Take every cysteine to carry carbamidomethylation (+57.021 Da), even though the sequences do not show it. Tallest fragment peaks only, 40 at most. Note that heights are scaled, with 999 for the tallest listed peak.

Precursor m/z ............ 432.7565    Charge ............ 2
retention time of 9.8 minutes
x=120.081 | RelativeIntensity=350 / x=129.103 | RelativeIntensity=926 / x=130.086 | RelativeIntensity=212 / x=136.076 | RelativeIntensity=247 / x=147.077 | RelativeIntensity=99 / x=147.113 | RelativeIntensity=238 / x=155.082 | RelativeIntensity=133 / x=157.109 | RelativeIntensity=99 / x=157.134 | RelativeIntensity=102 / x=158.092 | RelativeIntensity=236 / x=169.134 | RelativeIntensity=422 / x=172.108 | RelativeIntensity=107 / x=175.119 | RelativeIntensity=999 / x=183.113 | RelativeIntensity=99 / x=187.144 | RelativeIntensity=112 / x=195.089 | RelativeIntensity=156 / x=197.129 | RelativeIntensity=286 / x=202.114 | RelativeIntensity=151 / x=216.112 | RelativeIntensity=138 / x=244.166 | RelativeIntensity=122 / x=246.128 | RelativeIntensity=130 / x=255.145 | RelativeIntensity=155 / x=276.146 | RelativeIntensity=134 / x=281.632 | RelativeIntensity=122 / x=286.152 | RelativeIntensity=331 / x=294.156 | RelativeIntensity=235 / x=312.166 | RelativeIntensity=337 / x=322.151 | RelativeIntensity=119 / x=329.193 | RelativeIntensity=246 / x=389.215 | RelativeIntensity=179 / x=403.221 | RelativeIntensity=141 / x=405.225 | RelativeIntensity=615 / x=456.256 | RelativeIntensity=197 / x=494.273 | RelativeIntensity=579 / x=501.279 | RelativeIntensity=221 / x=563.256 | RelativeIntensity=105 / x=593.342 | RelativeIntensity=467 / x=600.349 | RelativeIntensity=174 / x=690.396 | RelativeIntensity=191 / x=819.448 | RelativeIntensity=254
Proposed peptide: HLLATGPR
P(correct): 0.65
Precursor neutral mass: 863.498 Da
Matched peaks: [(157.109, "y1-H2O"), (158.092, "y1-NH3"), (175.119, "y1"), (255.145, "y2-NH3"), (312.166, "y3-NH3"), (329.193, "y3"), (501.279, "y5"), (593.342, "b6"), (690.396, "b7")]

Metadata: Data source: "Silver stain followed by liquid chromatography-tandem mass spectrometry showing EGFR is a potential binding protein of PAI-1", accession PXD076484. The sample was taken from Homo sapiens. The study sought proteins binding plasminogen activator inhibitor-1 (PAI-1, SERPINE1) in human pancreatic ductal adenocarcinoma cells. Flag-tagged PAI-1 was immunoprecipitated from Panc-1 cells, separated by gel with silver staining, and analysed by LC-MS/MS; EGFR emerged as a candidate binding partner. Sample details: strain: Panc-1; material: pancreatic ductal adenocarcinoma cells; treatment: pull-down with bait Flag-PAI-1; extract: anti-Flag immunoprecipitate. Proteins were proteolysed with trypsin. The instrument was Q Exactive Plus, and the fragmentation method was HCD.